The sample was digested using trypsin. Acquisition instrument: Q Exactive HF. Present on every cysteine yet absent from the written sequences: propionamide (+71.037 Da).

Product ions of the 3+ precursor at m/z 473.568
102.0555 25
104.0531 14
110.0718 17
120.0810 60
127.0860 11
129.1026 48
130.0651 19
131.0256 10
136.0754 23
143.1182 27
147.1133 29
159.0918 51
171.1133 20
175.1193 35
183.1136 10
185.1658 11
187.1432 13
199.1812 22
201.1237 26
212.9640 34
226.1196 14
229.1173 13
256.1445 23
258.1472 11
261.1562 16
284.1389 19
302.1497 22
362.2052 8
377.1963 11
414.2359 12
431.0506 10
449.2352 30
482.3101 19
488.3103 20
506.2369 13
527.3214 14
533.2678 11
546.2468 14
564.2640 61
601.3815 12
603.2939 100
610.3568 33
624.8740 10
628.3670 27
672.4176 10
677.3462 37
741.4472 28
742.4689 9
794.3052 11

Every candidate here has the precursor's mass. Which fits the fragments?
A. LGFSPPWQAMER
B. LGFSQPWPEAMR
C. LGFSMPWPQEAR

Which one? B, LGFSQPWPEAMR. In terms of matched b and y ions, the counts are 3 for A, 7 for B and 2 for C.

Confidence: 99%
Interpreted peaks: 102.06: Imm-E; 104.05: Imm-M; 120.08: Imm-F; 143.12: a2; 159.09: Imm-W; 171.11: b2; 175.12: y1; 302.15: y5++; 377.20: y3; 506.24: y4; 533.27: b5; 603.29: y5